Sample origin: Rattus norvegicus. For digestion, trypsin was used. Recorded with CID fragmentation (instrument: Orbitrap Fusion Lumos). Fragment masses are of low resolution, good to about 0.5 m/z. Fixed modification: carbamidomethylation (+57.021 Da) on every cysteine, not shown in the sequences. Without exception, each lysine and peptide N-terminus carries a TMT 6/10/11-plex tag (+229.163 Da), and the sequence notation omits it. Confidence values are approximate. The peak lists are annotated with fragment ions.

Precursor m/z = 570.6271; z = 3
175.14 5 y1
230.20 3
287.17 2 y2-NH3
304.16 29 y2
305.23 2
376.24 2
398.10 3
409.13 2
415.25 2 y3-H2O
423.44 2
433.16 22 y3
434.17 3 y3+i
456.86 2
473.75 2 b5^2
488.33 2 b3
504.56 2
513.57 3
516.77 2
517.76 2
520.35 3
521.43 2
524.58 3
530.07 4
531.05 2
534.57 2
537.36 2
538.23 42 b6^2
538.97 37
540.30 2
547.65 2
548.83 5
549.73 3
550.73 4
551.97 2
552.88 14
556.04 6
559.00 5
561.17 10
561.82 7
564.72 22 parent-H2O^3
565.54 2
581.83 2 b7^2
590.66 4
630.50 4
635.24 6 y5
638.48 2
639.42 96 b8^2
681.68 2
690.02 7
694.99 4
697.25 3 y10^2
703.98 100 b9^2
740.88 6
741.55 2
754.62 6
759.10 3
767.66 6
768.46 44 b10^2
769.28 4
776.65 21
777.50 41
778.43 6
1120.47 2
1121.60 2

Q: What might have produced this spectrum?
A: SGNKTESDEER
Match probability: 99%
Not ruled out: none

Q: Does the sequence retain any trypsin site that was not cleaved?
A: missed=1; after K4.